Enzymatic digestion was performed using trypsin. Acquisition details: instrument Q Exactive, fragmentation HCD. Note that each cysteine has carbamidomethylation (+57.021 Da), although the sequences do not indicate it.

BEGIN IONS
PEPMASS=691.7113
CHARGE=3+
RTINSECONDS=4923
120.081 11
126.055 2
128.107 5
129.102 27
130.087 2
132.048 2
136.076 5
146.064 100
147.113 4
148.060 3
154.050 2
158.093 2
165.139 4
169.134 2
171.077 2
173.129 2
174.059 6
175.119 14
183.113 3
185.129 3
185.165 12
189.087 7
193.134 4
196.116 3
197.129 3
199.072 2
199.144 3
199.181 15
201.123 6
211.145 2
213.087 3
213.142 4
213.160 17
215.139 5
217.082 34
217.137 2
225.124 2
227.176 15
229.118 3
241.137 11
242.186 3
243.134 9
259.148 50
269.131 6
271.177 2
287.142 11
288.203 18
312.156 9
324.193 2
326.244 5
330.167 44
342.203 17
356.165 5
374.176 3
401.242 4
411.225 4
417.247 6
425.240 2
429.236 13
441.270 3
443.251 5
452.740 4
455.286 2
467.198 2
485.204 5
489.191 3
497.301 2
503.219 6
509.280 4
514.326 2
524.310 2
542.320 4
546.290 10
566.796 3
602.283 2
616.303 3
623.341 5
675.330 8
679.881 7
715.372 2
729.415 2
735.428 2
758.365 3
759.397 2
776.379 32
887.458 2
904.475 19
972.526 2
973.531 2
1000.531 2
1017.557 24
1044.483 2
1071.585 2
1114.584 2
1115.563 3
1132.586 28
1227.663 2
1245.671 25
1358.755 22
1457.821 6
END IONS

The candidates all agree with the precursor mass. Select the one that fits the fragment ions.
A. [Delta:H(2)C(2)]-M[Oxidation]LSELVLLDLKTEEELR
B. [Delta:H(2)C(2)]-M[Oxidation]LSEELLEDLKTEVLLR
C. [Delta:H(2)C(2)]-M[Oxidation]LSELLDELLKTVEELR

[Delta:H(2)C(2)]-M[Oxidation]LSELVLLDLKTEEELR, listed as A. b and y ions matched: 24 for A, 6 for B and 11 for C.

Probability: 90%
Peak assignments: 146.064 a1; 158.093 y1-NH3; 173.129 int LS-CO; 174.059 b1; 175.119 y1; 183.113 int LS-H2O; 185.165 int LV-CO; 189.087 int SE-CO; 199.072 int SE-H2O; 199.181 int LL-CO; 201.123 int LS; 213.160 int LV; 215.139 int EL-CO; 217.082 int SE; 225.124 int EL-H2O; 227.176 int LL; 229.118 int LD; 242.186 int LK; 243.134 int EL; 259.148 a2; 269.131 b2-H2O; 271.177 y2-NH3; 287.142 b2; 288.203 y2; 312.156 int LSE-H2O; 324.193 int ELV-H2O; 326.244 int LVL; 330.167 int LSE; 342.203 int ELV; 356.165 b3-H2O; 374.176 b3; 417.247 y3; 429.236 int SELV; 441.270 int VLLD; 443.251 int LSEL; 452.740 y7++; 455.286 int ELVL; 485.204 b4-H2O; 503.219 b4; 509.280 y8++; 546.290 y4; 566.796 y9++; 616.303 b5; 623.341 y10++; 675.330 y5; 679.881 y11++; 715.372 b6; 729.415 y12++; 758.365 y6-H2O; 776.379 y6; 904.475 y7; 1000.531 y8-NH3; 1017.557 y8; 1114.584 y9-H2O; 1115.563 y9-NH3; 1132.586 y9; 1227.663 y10-H2O; 1245.671 y10; 1358.755 y11; 1457.821 y12